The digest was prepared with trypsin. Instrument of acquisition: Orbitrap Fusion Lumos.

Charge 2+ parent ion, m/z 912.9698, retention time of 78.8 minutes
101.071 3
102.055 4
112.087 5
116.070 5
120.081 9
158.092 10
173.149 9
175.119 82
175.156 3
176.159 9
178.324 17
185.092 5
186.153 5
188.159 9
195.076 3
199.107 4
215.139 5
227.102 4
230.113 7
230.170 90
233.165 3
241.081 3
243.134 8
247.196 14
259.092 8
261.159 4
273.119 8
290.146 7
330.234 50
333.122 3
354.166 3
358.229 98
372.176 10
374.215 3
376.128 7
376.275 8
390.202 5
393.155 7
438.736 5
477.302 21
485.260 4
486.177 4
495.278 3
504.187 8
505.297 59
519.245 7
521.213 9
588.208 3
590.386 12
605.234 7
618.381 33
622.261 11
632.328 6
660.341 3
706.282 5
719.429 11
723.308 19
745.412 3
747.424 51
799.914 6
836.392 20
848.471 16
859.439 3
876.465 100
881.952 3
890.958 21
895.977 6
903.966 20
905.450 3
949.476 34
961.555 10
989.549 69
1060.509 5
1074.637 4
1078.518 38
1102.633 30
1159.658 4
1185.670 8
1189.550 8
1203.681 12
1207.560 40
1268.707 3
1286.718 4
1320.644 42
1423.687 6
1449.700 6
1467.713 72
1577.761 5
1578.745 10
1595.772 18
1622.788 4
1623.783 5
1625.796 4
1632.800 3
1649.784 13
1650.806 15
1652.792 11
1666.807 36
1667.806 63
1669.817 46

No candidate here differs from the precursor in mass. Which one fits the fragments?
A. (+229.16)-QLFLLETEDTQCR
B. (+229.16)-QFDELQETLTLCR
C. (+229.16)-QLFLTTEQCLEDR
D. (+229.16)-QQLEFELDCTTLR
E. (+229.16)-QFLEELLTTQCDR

E

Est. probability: 99%
Annotated peaks: {"y(1)": 175.119, "y(2)": 290.146, "y(3)": 393.155, "y(4)": 521.213, "y(5)": 622.261, "y(6)": 723.308, "y(7)": 836.392, "y(8)": 949.476, "y(9)": 1078.518, "y(10)": 1207.560, "y(11)": 1320.644, "y(12)": 1467.713, "b(1)": 358.229, "b(2)": 505.297, "b(3)": 618.381, "b(4)": 747.424, "b(5)": 876.465, "b(6)": 989.549, "b(7)": 1102.633, "b(8)": 1203.681, "y(1)-NH3": 158.092, "y(2)-NH3": 273.119, "y(3)-NH3": 376.128, "y(4)-NH3": 504.187, "y(5)-NH3": 605.234, "y(6)-NH3": 706.282, "y(9)-H2O": 1060.509, "y(10)-H2O": 1189.550, "y(12)-H2O": 1449.700, "b(5)-NH3": 859.439, "b(8)-H2O": 1185.670, "b(9)-H2O": 1286.718, "b(12)-H2O": 1632.800, "a(1)": 330.234, "a(2)": 477.302, "a(3)": 590.386, "a(4)": 719.429, "a(5)": 848.471, "a(6)": 961.555, "a(7)": 1074.637, "precursor-H2O(2+)": 903.966, "int(LT)": 215.139, "int(TQ)": 230.113, "int(FL-CO)": 233.165, "int(EE-H2O)": 241.081, "int(LE)": 243.134, "int(EE)": 259.092, "int(FL)": 261.159, "int(TQC)": 333.122, "int(LEE-H2O)": 354.166, "int(LEE)": 372.176, "int(FLE)": 390.202, "int(LEEL)": 485.260, "int(FLEE)": 519.245, "Imm-Q": 101.071, "Imm-E": 102.055, "Imm-R-NH3": 112.087, "Imm-F": 120.081, "tag ion": 230.170}